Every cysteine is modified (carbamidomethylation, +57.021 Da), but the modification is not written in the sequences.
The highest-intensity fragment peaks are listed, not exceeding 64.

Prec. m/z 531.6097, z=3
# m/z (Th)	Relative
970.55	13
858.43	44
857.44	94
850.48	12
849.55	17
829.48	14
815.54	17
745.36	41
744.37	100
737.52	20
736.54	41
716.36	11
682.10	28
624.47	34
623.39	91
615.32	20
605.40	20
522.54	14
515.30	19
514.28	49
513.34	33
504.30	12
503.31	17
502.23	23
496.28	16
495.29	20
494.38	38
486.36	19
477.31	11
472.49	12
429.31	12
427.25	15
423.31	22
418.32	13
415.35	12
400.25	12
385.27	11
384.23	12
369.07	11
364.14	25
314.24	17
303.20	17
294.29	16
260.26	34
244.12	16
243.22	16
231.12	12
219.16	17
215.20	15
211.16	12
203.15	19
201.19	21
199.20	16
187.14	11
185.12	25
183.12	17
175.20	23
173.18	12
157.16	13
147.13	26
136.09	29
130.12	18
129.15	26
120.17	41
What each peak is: 744.37 b6, 857.44 b7, 623.39 y5, 858.43 b7 M+1, 736.54 y6, 745.36 b6 M+1, 494.38 y4, 260.26 y2, 136.09 Imm-Y, 682.10 y11^2, 129.15 y1-H2O, 147.13 y1, 502.23 b4, 423.31 y3, 737.52 y6 M+1, 615.32 b5, 605.40 y5-H2O, 203.15 a2, 849.55 y7, 243.22 y2-NH3, 970.55 b8, 231.12 b2, 429.31 b7^2, 369.07 y6^2
Possible peptides:
#1 DDDRIELIEAYLK [near certain, 99%]
Chemical formula: C70H113N17O25; Calculated monoisotopic mass: 1591.8094 Da; Measured neutral mass: 1591.807 Da; Order not fixed by the main ion series: D3-R4

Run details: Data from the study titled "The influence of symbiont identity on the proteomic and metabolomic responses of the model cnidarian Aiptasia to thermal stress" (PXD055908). This sample is of Exaiptasia diaphana origin. Sample details: material: host tissue fraction (symbionts removed). Proteins were proteolysed with trypsin. Setup: Orbitrap Fusion Lumos, HCD. The fragment scans are low resolution (about ±0.5 m/z).